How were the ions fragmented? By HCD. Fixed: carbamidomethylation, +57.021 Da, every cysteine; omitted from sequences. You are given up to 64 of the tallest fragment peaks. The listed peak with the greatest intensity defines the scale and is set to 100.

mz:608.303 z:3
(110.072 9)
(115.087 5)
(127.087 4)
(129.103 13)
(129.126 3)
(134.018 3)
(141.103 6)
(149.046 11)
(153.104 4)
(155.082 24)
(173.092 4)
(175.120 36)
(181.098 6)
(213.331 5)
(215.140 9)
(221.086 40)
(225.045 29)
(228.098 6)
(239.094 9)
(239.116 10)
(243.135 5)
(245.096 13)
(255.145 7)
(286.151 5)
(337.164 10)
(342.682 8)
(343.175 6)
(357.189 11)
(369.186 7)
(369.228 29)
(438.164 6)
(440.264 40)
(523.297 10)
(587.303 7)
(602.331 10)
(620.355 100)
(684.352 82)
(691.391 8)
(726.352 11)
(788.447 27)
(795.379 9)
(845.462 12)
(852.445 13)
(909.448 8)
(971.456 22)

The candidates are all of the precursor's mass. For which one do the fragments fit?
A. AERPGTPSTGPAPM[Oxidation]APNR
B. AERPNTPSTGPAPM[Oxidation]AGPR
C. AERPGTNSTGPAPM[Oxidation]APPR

AERPGTNSTGPAPM[Oxidation]APPR, labeled C. Count the b and y ions that match: 2 for A, 2 for B and 10 for C.

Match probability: 99%
Assigned peaks: 127.087: internal-PG-CO, 155.082: internal-PG, 173.092: a2, 175.120: y1, 245.096: internal-PM[Oxidation], 255.145: y2-NH3, 286.151: internal-ER, 342.682: y6++, 357.189: b3, 369.228: y3, 440.264: y4, 523.297: y5-CH4SO, 587.303: y5, 620.355: y6-CH4SO, 684.352: y6, 691.391: y7-CH4SO, 726.352: b7, 788.447: y8-CH4SO, 795.379: b8-H2O, 845.462: y9-CH4SO, 852.445: y8, 971.456: b10